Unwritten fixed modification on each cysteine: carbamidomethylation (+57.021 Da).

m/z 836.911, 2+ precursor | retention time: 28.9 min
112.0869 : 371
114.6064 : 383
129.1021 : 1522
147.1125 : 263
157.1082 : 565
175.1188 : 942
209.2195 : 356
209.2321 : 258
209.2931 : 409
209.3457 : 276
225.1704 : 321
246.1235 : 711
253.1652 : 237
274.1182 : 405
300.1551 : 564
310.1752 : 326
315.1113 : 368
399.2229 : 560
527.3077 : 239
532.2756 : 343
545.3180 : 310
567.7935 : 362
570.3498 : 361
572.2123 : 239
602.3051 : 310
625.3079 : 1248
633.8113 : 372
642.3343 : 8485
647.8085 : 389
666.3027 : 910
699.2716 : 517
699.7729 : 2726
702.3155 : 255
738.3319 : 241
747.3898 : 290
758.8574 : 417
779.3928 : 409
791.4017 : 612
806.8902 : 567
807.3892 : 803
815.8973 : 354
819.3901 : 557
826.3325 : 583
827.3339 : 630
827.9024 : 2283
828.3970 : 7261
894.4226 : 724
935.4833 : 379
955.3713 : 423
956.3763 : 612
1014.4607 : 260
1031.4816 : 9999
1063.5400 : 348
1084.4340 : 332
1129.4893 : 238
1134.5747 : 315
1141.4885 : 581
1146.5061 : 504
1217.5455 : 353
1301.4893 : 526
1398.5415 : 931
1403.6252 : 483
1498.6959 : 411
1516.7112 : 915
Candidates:
#1 RLWADHGVQACFGR [0.99]
Modifications: only the fixed ones; Formula: C73H109N25O19S; From protein: Guanine nucleotide-binding protein G(i) subunit alpha-2 (GNAI2, P04899); Location: 130-143; Organism: Homo sapiens
Peak annotations: 1031.4816 y9; 642.3343 b5; 828.3970 precursor-NH3^2; 827.9024 precursor-H2O^2; 625.3079 b5-NH3; 175.1188 y1; 1516.7112 y13; 894.4226 y8; 157.1082 y1-H2O; 819.3901 b7-NH3; 1146.5061 y10; 1403.6252 y12; 758.8574 y13^2; 1498.6959 b13; 779.3928 b6; 647.8085 b11^2; 935.4833 b8; 112.0869 imm R-NH3; 567.7935 b10^2; 1217.5455 y11; 1063.5400 b9; 532.2756 b9^2; 1134.5747 b10; 1014.4607 y9-NH3; 702.3155 y12^2; 738.3319 y6; 527.3077 b4; 1129.4893 y10-NH3; 253.1652 b2-NH3

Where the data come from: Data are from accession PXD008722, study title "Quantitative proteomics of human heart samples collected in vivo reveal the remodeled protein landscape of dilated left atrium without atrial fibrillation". The origin of the sample is Homo sapiens. Experimental condition: material: right atrium biopsy; clinical group: mitral valve regurgitation; fraction: 5. Proteins were digested with trypsin. Spectra from Q Exactive, fragmentation method HCD.